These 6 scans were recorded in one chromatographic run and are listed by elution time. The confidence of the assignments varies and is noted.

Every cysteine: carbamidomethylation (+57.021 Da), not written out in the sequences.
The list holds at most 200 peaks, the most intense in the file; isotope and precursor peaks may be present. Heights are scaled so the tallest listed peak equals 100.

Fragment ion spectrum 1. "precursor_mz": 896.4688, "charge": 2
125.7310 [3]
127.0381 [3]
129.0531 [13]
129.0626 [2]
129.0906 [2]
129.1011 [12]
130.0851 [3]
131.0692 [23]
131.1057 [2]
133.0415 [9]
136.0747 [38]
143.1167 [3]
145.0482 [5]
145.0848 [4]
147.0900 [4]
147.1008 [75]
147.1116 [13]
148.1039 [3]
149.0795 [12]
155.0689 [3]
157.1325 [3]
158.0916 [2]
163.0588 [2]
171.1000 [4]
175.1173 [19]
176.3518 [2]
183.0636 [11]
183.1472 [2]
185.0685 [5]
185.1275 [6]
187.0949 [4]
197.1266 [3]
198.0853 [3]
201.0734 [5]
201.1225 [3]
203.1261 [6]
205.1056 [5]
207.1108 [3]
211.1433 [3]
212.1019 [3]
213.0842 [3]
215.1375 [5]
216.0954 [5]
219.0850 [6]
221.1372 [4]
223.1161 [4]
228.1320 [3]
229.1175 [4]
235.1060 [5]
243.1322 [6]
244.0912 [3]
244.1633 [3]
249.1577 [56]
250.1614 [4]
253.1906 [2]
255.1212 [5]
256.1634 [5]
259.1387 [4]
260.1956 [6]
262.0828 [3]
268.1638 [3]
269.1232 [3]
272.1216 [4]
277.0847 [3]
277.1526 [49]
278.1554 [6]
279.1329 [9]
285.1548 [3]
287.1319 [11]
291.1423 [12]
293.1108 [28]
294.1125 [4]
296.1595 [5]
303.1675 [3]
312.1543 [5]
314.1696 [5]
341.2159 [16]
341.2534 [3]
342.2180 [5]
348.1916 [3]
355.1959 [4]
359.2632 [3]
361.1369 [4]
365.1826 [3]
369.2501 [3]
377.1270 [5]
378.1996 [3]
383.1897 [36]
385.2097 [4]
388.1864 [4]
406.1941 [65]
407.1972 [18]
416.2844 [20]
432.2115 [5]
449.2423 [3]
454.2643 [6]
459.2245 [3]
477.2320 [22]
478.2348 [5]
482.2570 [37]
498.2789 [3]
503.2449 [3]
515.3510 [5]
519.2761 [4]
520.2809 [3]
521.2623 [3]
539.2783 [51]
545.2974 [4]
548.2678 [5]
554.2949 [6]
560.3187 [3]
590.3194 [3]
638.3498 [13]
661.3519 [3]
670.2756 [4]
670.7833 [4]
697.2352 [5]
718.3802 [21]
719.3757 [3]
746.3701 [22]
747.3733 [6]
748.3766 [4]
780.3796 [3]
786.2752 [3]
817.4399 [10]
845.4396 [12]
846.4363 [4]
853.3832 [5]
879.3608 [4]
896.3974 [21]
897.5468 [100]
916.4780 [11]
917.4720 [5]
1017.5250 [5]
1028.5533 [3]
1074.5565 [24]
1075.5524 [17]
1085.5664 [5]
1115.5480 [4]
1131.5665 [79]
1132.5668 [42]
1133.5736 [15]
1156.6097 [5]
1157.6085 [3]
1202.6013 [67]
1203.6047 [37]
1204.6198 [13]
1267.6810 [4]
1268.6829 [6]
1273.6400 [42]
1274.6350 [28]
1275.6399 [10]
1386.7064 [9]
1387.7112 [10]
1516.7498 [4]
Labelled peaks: no ion series assigned
Peptide matches: no confident match
Measured neutral mass: 1790.923 Da

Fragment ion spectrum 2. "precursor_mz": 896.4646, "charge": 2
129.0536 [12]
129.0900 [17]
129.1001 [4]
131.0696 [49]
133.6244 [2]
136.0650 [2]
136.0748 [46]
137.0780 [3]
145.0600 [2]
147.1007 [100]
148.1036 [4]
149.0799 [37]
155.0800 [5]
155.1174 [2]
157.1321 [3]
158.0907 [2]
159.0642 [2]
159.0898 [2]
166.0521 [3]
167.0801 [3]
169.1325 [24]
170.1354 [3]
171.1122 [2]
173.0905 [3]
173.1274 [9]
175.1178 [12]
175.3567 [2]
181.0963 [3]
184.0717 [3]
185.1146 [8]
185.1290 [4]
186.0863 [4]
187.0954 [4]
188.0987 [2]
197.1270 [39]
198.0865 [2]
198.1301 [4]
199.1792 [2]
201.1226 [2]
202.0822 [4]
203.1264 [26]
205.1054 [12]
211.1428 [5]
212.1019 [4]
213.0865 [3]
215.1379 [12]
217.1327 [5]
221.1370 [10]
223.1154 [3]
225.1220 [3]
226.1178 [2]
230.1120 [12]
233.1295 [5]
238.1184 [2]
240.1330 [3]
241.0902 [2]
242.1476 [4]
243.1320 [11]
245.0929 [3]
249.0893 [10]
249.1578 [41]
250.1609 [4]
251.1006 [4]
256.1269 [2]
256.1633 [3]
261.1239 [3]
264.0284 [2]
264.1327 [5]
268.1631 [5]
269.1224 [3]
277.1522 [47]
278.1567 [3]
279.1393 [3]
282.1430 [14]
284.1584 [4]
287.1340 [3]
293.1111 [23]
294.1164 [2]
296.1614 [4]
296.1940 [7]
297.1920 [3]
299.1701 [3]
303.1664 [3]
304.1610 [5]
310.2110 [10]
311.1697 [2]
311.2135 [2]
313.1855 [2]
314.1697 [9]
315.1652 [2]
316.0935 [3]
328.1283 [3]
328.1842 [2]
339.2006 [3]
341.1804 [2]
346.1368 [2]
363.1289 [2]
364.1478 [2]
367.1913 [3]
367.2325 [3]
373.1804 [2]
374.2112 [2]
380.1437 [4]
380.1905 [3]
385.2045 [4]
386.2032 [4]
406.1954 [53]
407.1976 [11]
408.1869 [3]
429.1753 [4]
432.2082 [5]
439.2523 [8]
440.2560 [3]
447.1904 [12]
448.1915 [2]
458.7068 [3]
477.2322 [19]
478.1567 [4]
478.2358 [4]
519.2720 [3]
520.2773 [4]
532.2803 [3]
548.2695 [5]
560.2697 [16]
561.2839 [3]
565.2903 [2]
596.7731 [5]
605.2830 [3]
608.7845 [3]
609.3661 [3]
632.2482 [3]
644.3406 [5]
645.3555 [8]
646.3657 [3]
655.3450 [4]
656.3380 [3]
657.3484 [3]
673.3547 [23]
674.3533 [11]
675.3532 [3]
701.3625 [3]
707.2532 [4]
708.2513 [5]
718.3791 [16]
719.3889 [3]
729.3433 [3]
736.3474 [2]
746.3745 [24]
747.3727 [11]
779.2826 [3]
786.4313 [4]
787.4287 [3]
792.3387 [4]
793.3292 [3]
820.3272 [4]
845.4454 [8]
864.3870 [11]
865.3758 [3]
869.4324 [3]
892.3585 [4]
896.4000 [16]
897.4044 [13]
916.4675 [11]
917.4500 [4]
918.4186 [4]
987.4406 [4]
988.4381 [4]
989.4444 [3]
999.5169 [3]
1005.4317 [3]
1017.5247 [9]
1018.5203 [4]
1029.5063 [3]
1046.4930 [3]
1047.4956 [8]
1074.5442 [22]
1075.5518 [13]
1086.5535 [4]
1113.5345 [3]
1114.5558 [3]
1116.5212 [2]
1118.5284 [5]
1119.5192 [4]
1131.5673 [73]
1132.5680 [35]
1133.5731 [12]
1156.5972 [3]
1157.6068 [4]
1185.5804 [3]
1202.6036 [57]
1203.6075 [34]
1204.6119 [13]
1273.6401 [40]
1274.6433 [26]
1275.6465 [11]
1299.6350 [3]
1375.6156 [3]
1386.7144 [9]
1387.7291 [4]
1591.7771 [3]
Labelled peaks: y1 175.1178, y2 304.1610, y7 746.3745, y8 845.4454, y9 916.4675, y10 1017.5247, y11 1074.5442, y12 1131.5673, y13 1202.6036, y14 1273.6401, y15 1386.7144, b2 277.1522, b3 406.1954, b4 519.2720, b7 718.3791, y1-NH3 158.0907, y2-NH3 287.1340, y7-NH3 729.3433, y10-H2O 999.5169, y13-NH3 1185.5804, a2 249.1578, internal-AGG 186.0863, internal-GTA-H2O 212.1019, internal-GTA 230.1120, internal-LAA 256.1633, internal-LAAG 313.1855, internal-ELA 314.1697, internal-VGTG 315.1652, internal-ELAA 385.2045, internal-TGLN 386.2032, internal-YELA 477.2322, Y immonium 136.0748, Y immonium M+1 137.0780, a2 M+1 250.1609, b2 M+1 278.1567, b3 M+1 407.1976, internal-YELA M+1 478.2358, b7 M+1 719.3889, y7 M+1 747.3727, y10 M+1 1018.5203, y11 M+1 1075.5518, y12 M+1 1132.5680, y12 M+2 1133.5731, y13 M+1 1203.6075, y13 M+2 1204.6119, y14 M+1 1274.6433, y14 M+2 1275.6465, y15 M+1 1387.7291
Peptide matches:
- IYELAAGGTAVGTGLNT(+27.99)R | probable
- IYELAAGGTAVGT(+27.99)GLNTR | outside chance
Too few site-determining ions to place the modification firmly.
Elemental formula: C77H126N22O27 | Calculated monoisotopic mass: 1790.9163 Da | Precursor mass error: -0.9 ppm | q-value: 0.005 | Measured neutral mass: 1790.915 Da

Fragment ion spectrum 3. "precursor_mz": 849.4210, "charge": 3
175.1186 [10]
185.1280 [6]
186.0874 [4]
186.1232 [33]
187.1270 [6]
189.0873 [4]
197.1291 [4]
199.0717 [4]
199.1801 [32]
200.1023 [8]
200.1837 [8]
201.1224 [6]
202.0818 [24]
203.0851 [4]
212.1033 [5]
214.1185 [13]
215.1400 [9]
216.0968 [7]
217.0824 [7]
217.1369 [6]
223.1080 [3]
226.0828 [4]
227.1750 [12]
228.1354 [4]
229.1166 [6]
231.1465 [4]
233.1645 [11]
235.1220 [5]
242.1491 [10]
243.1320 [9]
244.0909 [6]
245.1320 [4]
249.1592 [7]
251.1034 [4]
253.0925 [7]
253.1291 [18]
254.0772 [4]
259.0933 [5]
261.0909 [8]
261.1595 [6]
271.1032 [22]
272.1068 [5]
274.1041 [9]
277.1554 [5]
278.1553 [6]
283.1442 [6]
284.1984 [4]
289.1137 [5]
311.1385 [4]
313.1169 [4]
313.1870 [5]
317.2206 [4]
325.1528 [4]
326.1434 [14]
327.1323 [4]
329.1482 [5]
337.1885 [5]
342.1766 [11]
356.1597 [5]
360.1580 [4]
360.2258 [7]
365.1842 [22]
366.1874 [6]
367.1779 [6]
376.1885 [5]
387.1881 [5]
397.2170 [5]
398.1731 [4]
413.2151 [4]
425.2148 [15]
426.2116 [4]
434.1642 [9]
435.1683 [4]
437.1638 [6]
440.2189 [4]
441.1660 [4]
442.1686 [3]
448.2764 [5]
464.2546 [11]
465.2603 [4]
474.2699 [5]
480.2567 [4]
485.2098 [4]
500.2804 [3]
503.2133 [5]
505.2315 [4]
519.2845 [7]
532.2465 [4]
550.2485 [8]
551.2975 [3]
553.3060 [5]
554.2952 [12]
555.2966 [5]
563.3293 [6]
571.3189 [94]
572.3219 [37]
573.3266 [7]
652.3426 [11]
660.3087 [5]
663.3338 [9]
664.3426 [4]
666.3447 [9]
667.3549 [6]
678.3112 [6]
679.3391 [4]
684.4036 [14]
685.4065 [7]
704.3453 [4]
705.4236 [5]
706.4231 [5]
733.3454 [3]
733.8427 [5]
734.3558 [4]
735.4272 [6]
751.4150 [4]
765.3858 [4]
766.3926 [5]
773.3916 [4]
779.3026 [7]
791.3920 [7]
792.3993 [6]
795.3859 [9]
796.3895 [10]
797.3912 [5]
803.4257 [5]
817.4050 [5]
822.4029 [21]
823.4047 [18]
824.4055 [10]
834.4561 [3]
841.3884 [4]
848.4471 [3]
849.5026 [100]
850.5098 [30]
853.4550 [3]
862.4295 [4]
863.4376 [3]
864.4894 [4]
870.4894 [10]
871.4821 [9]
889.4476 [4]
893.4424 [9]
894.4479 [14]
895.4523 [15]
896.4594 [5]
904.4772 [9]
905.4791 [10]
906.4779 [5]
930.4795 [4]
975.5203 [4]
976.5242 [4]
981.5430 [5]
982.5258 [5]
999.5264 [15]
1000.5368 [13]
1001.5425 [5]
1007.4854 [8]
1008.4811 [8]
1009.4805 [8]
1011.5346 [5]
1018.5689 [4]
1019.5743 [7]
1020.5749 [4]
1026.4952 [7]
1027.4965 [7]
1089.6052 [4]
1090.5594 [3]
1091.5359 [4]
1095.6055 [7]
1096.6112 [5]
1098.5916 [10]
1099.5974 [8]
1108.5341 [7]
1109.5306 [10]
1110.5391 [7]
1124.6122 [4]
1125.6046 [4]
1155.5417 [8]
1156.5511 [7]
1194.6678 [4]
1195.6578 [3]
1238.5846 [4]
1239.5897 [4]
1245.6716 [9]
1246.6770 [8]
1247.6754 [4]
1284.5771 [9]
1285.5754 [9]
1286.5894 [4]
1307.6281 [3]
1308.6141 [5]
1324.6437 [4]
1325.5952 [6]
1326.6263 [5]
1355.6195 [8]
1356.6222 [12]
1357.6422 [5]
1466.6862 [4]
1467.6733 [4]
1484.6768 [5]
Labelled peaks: y2 278.1553, y3 365.1842, y4 464.2546, y5 563.3293, y7 765.3858, y8 822.4029, y9 893.4424, y10 1007.4854, y11 1108.5341, b2 227.1750, b6 663.3338, b9 904.4772, a2 199.1801, a2 M+1 200.1837, y3 M+1 366.1874, y4 M+1 465.2603, b6 M+1 664.3426, y7 M+1 766.3926, y8 M+1 823.4047, y8 M+2 824.4055, y9 M+1 894.4479, y9 M+2 895.4523, y9 M+3 896.4594, b9 M+1 905.4791, b9 M+2 906.4779, y10 M+1 1008.4811, y10 M+2 1009.4805, y11 M+1 1109.5306, y11 M+2 1110.5391
Peptide matches:
- LISGEYIGALAMSETNAGSDVVSMK picked at isotope +3 | probable
Elemental formula: C108H179N27O39S2 | Calculated monoisotopic mass: 2542.2295 Da | Measured neutral mass: 2545.241 Da (M+3 peak)

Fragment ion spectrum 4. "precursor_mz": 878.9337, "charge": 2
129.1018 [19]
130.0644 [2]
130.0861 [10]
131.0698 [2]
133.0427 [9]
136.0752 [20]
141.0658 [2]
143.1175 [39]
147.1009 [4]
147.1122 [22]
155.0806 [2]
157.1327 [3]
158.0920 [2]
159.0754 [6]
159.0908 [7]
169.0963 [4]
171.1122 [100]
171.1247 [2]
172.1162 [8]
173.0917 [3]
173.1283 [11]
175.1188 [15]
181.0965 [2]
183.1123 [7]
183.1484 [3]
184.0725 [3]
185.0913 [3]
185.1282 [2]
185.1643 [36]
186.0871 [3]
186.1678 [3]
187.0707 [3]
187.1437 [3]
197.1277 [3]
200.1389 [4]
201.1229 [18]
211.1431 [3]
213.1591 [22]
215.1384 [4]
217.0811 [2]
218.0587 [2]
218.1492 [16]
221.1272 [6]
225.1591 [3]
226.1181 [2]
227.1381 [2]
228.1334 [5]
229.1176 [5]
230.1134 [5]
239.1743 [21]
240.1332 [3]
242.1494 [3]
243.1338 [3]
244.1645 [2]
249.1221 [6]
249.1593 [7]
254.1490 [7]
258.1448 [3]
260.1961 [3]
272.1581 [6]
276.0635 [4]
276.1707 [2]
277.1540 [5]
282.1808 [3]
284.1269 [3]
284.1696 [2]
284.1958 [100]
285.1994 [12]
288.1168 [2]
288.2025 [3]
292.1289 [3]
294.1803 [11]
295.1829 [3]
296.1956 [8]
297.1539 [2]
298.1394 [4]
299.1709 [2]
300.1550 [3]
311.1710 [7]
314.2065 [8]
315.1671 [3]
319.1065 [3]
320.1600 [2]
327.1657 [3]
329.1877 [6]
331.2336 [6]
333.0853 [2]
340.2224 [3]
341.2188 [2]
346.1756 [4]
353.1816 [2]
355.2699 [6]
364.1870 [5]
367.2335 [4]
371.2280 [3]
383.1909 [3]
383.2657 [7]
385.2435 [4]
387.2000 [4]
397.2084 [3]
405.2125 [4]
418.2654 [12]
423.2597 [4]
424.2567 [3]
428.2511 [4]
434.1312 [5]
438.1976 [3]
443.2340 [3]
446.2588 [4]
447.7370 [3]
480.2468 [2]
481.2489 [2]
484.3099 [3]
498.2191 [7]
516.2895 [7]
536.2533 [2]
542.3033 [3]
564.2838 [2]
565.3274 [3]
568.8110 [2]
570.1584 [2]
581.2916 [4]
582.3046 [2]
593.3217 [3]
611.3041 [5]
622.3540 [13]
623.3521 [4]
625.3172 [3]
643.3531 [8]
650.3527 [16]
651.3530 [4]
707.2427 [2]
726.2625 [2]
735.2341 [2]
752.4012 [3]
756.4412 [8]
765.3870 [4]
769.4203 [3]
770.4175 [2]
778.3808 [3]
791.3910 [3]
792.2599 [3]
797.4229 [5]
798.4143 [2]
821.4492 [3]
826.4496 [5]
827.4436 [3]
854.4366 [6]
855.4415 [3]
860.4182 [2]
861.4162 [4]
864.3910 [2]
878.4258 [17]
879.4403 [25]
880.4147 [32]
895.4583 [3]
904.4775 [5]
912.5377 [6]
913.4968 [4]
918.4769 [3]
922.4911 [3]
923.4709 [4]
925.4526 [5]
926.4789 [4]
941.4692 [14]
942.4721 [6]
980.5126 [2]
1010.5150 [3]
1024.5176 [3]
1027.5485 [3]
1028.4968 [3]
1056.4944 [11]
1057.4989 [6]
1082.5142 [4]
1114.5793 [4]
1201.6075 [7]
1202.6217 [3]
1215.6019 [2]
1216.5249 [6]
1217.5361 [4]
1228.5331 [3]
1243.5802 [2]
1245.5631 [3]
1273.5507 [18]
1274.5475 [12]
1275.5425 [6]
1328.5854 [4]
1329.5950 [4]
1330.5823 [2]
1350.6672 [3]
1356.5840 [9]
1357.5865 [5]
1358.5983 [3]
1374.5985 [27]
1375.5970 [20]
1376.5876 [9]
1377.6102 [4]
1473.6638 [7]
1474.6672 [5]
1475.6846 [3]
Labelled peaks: y1 147.1122, y2 218.1492, y3 331.2336, y4 418.2654, y5 565.3274, y6 622.3540, y7 769.4203, y8 826.4496, y9 941.4692, y10 1056.4944, y11 1216.5249, y12 1273.5507, y13 1374.5985, y14 1473.6638, b2 171.1122, b3 284.1958, b4 383.2657, b5 484.3099, y1-H2O 129.1018, y1-NH3 130.0861, y2-H2O 200.1389, y2-NH3 201.1229, y3-NH3 314.2065, y7-NH3 752.4012, y8-NH3^2 405.2125, y13-H2O 1356.5840, a2 143.1175, a4 355.2699, internal-TG-H2O 141.0658, internal-LA-CO 157.1327, internal-TG 159.0754, internal-LA 185.1282, internal-VL-CO 185.1643, internal-VL 213.1591, internal-GC 218.0587, internal-VTG-H2O 240.1332, internal-SLA-H2O 254.1490, internal-VTG 258.1448, internal-SLA 272.1581, internal-CD 276.0635, internal-GFS 292.1289, internal-TGC 319.1065, internal-GCD 333.0853, internal-LVTG 371.2280, internal-TGCD 434.1312, C(cam) immonium 133.0427, b2 M+1 172.1162, internal-VL-CO M+1 186.1678, b3 M+1 285.1994, y6 M+1 623.3521, y7 M+1 770.4175, y9 M+1 942.4721, y10 M+1 1057.4989, y11 M+1 1217.5361, y12 M+1 1274.5475, y12 M+2 1275.5425, y13-H2O M+1 1357.5865, y13-H2O M+2 1358.5983, y13 M+1 1375.5970, y14 M+1 1474.6672
Peptide matches:
- AVLVTGCDS(+27.99)GFGFSLAK | favoured
- AVLVTGCDSGFGFS(+27.99)LAK | outside chance
Too few site-determining ions to place the modification firmly.
Measured neutral mass: 1755.853 Da

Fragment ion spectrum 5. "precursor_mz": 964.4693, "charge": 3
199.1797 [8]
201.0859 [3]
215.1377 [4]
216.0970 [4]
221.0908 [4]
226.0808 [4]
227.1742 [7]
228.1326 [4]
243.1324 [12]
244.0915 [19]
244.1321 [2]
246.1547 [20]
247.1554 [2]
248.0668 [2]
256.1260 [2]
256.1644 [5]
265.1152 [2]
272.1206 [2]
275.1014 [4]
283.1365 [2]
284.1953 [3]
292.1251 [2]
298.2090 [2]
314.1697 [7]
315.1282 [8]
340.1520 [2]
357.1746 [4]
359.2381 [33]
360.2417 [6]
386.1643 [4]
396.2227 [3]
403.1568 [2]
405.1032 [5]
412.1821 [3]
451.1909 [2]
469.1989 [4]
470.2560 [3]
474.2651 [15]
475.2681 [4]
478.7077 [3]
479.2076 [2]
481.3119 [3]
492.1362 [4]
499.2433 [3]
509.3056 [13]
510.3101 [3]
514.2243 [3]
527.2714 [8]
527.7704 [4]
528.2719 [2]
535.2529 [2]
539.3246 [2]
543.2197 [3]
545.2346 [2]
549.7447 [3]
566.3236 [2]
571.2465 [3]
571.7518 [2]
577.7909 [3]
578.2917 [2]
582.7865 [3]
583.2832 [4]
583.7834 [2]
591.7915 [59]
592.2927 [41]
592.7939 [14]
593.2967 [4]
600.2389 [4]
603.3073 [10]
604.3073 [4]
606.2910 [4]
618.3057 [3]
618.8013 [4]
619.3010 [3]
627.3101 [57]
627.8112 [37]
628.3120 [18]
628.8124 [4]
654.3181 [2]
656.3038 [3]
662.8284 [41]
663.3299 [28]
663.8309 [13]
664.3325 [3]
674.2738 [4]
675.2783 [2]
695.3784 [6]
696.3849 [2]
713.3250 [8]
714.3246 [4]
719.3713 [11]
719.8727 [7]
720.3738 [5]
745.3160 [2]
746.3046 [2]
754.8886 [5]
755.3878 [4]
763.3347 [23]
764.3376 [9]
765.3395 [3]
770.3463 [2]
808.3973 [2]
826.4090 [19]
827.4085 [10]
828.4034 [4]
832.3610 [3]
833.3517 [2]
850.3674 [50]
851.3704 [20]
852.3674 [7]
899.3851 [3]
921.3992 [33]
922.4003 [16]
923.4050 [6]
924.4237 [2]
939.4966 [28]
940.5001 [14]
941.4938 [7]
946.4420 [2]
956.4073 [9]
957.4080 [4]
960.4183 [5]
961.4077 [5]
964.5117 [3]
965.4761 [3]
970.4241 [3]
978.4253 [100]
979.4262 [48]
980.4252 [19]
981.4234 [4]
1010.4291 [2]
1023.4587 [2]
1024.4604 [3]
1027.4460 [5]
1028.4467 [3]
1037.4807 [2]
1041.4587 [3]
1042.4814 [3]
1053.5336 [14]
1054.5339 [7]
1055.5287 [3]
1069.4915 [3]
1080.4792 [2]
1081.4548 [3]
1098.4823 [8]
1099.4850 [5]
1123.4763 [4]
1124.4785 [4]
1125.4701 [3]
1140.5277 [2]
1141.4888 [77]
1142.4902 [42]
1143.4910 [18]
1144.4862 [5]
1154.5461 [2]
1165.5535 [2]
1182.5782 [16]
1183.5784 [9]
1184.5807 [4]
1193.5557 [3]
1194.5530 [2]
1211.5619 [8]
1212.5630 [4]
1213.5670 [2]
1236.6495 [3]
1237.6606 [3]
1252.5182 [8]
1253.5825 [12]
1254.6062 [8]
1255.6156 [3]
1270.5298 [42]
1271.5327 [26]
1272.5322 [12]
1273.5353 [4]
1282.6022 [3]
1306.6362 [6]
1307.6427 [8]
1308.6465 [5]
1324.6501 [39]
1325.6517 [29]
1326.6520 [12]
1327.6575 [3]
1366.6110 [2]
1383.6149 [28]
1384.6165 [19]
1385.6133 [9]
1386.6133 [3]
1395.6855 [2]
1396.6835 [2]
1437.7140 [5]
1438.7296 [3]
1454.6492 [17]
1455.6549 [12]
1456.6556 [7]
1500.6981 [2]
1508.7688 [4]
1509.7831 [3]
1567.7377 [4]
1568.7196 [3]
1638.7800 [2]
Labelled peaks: y2 246.1547, y3 359.2381, y4 474.2651, y5 603.3073, y6 763.3347, y7 850.3674, y8 921.3992, y9 978.4253, y10 1141.4888, y10^2 571.2465, y11 1270.5298, y12 1383.6149, y13 1454.6492, y14 1567.7377, y15 1638.7800, b2 227.1742, b3 284.1953, b6 509.3056, b7 566.3236, b9 826.4090, b10 939.4966, b11 1053.5336, b12 1182.5782, b14 1324.6501, b16 1508.7688, y6-NH3 746.3046, y7-H2O 832.3610, y9-H2O 960.4183, y9-NH3 961.4077, y10-H2O 1123.4763, y11-H2O 1252.5182, b9-H2O 808.3973, b12-NH3 1165.5535, b14-H2O 1306.6362, a2 199.1797, a6 481.3119, internal-EA 201.0859, internal-LE-CO 215.1377, internal-GAS 216.0970, internal-YG 221.0908, internal-NE-H2O 226.0808, internal-IN 228.1326, internal-LE 243.1324, internal-NE 244.0915, internal-SC 248.0668, internal-AAL 256.1644, internal-EAA 272.1206, internal-GPGA 283.1365, internal-YGA 292.1251, internal-LAL 298.2090, internal-ALE 314.1697, internal-NEA 315.1282, internal-INE 357.1746, internal-NEAA 386.1643, internal-CED 405.1032, internal-PGAGE 412.1821, internal-SCED 492.1362, internal-PGAGEM 543.2197, y2 M+1 247.1554, y3 M+1 360.2417, y4 M+1 475.2681, b6 M+1 510.3101, y10^2 M+1 571.7518, y5 M+1 604.3073, y6 M+1 764.3376, y6 M+2 765.3395, b9 M+1 827.4085, y7 M+1 851.3704, y7 M+2 852.3674, y8 M+1 922.4003, y8 M+2 923.4050, b10 M+1 940.5001, y9 M+1 979.4262, y9 M+2 980.4252, y9 M+3 981.4234, b11 M+1 1054.5339, b11 M+2 1055.5287, y10-H2O M+1 1124.4785, y10 M+1 1142.4902, y10 M+2 1143.4910, y10 M+3 1144.4862, b12 M+1 1183.5784, b12 M+2 1184.5807, y11 M+1 1271.5327, y11 M+2 1272.5322, y11 M+3 1273.5353, b14-H2O M+1 1307.6427, b14-H2O M+2 1308.6465, b14 M+1 1325.6517, b14 M+2 1326.6520, b14 M+3 1327.6575, y12 M+1 1384.6165, y12 M+2 1385.6133, y12 M+3 1386.6133, y13 M+1 1455.6549, y13 M+2 1456.6556, b16 M+1 1509.7831
Peptide matches:
- IIGPGAGEMINEAALALEYGASCEDIAR | secure
Elemental formula: C123H199N33O43S2 | Calculated monoisotopic mass: 2890.3841 Da | Precursor mass error: +0.7 ppm | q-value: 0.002 | Measured neutral mass: 2890.386 Da | Peptide ends: one end was not made by the enzyme

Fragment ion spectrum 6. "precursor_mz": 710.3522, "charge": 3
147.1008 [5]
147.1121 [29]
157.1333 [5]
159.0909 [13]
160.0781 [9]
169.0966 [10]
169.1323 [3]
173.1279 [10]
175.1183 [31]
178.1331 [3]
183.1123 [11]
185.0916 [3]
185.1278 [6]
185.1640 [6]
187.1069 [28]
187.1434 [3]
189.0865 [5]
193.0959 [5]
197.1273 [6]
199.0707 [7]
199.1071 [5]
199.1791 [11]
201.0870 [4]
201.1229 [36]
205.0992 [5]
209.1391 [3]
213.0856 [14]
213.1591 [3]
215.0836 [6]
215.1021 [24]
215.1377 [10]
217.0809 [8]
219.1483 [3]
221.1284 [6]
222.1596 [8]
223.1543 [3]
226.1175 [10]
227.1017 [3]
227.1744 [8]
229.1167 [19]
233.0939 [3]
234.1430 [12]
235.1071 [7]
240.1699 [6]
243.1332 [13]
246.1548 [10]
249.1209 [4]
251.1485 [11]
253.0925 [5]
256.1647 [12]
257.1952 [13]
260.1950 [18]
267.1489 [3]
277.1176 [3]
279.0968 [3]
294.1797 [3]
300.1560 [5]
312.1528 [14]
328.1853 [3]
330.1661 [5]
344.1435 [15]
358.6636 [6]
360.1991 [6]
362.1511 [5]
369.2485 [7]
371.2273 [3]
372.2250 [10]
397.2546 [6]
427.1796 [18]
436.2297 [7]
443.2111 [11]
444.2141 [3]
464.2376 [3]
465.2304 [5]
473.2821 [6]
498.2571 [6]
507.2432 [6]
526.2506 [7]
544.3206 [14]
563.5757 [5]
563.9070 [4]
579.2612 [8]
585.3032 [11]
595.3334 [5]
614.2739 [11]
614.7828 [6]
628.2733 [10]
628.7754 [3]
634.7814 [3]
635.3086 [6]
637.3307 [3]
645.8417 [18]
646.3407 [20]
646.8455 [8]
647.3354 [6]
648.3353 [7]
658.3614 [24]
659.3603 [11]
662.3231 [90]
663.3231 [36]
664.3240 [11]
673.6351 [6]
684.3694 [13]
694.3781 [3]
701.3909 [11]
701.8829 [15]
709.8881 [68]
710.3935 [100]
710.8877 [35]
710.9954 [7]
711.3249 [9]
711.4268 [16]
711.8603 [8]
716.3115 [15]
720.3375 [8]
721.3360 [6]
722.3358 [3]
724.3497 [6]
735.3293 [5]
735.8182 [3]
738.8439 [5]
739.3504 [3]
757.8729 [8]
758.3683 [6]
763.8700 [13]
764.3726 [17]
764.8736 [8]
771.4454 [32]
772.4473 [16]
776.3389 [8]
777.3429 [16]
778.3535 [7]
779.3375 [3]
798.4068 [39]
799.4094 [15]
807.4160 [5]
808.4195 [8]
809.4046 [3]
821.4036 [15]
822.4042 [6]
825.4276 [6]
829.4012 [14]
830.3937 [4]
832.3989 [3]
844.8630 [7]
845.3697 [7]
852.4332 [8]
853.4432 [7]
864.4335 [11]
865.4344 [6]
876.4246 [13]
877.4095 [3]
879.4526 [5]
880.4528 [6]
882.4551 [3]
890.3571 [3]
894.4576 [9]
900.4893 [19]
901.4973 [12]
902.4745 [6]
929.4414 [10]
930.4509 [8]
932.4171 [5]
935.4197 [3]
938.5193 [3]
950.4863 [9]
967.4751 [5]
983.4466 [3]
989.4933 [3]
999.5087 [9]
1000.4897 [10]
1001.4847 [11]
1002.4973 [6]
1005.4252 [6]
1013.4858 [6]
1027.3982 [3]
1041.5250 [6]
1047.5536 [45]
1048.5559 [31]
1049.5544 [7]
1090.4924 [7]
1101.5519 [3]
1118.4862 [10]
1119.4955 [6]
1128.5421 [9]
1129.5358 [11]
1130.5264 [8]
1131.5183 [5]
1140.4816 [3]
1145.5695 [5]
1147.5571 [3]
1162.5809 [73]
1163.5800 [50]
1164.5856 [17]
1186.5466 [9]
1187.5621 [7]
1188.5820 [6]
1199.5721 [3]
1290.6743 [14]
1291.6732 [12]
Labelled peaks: y1 147.1121, y2 234.1430, y4 464.2376, y5 579.2612, y6 716.3115, y6^2 358.6636, y7 829.4012, y9 999.5087, y10 1128.5421, y11 1199.5721, b5 585.3032, b6 684.3694, b7 798.4068, b8 929.4414, b8^2 465.2304, b9 1000.4897, b10 1129.5358, b11 1186.5466, y14-NH3^2 763.8700, b4-NH3^2 249.1209, b9-NH3 983.4466, y14-NH3^2 M+1 764.3726, y14-NH3^2 M+2 764.8736, b7 M+1 799.4094, b8 M+1 930.4509, b9 M+1 1001.4847
Peptide matches:
- ERVEAVNMAEGIIHDTESK picked at isotope +1 | secure
Elemental formula: C88H146N26O33S | Calculated monoisotopic mass: 2127.0266 Da | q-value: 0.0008 | Measured neutral mass: 2128.035 Da (M+1 peak)

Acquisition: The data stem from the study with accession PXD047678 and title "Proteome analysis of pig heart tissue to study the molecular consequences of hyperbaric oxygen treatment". The analysed material came from Sus scrofa domesticus. Conditions of this sample: material: heart tissue (left ventricle); treatment: control (normobaric ventilation); extract: Triton X-100 insoluble pellet (myofilaments). Protein cleavage by trypsin. Acquisition: HCD on Q Exactive.